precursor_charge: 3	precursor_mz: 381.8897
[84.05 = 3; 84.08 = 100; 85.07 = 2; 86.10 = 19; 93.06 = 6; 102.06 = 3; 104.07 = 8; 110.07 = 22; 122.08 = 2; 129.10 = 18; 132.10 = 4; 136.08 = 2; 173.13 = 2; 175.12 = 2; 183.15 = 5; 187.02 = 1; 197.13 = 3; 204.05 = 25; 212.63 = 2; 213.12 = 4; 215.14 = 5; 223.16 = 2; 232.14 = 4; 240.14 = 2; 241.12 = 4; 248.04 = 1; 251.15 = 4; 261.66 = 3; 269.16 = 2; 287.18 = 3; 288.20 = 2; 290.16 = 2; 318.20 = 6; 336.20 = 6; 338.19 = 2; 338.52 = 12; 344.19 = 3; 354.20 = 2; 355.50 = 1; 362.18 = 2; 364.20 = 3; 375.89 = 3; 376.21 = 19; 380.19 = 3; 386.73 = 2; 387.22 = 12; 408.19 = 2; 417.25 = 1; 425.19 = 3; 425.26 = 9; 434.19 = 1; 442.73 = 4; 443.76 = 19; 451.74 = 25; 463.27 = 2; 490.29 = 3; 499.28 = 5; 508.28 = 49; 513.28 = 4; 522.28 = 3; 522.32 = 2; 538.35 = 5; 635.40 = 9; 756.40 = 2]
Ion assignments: y1+ +L = 132.10; y2+ +R = 288.20; y3+ +E = 417.25; y4++ +R = 287.18; y6++ +AE = 387.22; y7++ +L = 443.76; y8++ +E = 508.28; y6-NH3+ = 756.40; y8-H2O++ = 499.28; b2-H2O+ = 240.14; b2-NH3+ = 241.12; b3-NH3+ = 354.20; b4-H2O++ = 212.63; b4-NH3++ = 213.12; precursor-H2O+++ = 375.89; precursor-NH3+++ = 376.21; immonium E-H2O = 84.05; immonium K-NH3 = 84.08; immonium L/I = 86.10; immonium E = 102.06
Top hit: KELAERERL
Est. probability: 99%
Other contenders: n/a
Modifications: none
Theoretical neutral mass: 1142.6408 Da
Mass error: +5.7 ppm
Matched intensity: 53%
Backbone bonds with an ion: 7 of 8
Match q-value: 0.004
From protein: Protein diaphanous homolog 3 (DIAPH3, Q9NSV4)
Species: Homo sapiens
Neutral mass: 1142.647 Da
Order not fixed by the main ion series: A4-E5

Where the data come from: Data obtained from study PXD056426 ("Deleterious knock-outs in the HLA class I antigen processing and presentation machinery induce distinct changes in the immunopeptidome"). The sample was taken from Homo sapiens. Sample details: strain: HAP1; material: cultured cells; extract: HLA class I immunopeptides (W6/32 immunoprecipitation). These are peptides measured without any protease digest. Instrument: Q Exactive HF, HCD.